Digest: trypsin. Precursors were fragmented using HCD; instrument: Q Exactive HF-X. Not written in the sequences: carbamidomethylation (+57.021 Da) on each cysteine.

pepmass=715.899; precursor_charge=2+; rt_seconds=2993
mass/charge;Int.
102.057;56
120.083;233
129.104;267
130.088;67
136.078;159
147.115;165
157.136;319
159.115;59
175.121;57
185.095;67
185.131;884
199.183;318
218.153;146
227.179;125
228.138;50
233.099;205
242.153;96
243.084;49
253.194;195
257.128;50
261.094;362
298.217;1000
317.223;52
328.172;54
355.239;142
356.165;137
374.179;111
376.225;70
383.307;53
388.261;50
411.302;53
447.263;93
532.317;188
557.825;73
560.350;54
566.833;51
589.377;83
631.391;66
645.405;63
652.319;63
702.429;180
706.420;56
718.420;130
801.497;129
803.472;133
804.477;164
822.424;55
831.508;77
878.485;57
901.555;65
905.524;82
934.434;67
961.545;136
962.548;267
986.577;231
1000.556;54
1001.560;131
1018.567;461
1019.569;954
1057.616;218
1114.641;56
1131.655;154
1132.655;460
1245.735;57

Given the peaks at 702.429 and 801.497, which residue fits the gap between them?
The separation is 99.068, consistent with valine (V) at residue mass 99.068.

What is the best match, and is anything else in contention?
EMIAGQVAALATQK
Match probability: 99%

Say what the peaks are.
y1+ = 147.115, y3+ = 376.225, y4+ = 447.263, y5+ = 560.350, y6+ = 631.391, y7+ = 702.429, y8+ = 801.497, y10+ = 986.577, y11+ = 1057.616, b2+ = 261.094, b3+ = 374.179, y1-H2O+ = 129.104, y1-NH3+ = 130.088, b2-H2O+ = 243.084, b3-H2O+ = 356.165, a1+ = 102.057, a2+ = 233.099
Probably co-isolated: ALIIGGTGTIGSAVAK, charge 2, m/z 714.94; its peaks: b2+ = 185.131, y2+ = 218.153, b3+ = 298.217, y3+ = 317.223, y4+ = 388.261, b4+ = 411.302, y6+ = 532.317, y7+ = 645.405, y9+ = 803.472, y11+ = 961.545, y12+ = 1018.567, y13+ = 1131.655